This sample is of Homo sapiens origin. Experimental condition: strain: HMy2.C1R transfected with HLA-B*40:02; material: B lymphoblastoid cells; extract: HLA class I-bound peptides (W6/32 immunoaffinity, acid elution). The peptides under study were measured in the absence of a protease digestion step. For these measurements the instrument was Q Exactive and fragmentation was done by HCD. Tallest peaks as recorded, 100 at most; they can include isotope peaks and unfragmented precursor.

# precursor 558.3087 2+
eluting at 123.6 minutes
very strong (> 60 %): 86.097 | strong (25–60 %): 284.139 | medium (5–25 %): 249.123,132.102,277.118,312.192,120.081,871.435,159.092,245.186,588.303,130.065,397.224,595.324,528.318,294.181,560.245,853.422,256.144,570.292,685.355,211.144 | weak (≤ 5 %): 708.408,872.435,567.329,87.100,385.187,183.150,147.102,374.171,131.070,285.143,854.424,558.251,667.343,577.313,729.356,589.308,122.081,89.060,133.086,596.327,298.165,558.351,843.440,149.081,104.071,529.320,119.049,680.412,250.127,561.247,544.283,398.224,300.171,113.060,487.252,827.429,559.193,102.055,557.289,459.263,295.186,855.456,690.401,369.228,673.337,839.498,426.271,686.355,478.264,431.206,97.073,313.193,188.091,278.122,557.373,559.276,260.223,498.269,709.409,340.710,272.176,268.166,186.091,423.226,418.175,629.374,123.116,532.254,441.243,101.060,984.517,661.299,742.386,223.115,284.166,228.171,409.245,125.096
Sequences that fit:
  FEPLTPWIL, probability 0.99
Modifications: none | Molecular formula: C57H82N10O13 | Calculated mass: 1114.6063 Da | Matched intensity: 78% | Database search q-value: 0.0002 | Protein's organism: Homo sapiens | Residues whose order the peaks leave open: F1-E2
Identified fragments: 86.097: imm L/I | 87.100: imm L/I iso1 | 102.055: imm E | 120.081: imm F | 132.102: y1 | 159.092: imm W | 183.150: internal PL-CO | 211.144: internal PL | 245.186: y2 | 249.123: a2 | 250.127: a2 iso1 | 256.144: internal PW-CO | 272.176: internal WI-CO | 277.118: b2 | 278.122: b2 iso1 | 284.139: internal PW | 285.143: internal PW iso1 | 294.181: internal PLT-H2O | 295.186: internal PLT-H2O iso1 | 300.171: internal WI | 312.192: internal PLT | 313.193: internal PLT iso1 | 374.171: b3 | 385.187: internal TPW | 397.224: internal PWI | 398.224: internal PWI iso1 | 409.245: internal PLTP | 459.263: a4 | 487.252: b4 | 498.269: internal LTPW | 528.318: y4 | 529.320: y4 iso1 | 570.292: b5-H2O | 588.303: b5 | 589.308: b5 iso1 | 595.324: internal PLTPW | 596.327: internal PLTPW iso1 | 667.343: b6-H2O | 685.355: b6 | 686.355: b6 iso1 | 708.408: internal PLTPWI | 709.409: internal PLTPWI iso1 | 839.498: y7 | 843.440: a7 | 853.422: b7-H2O | 854.424: b7-H2O iso1 | 871.435: b7 | 872.435: b7 iso1 | 984.517: b8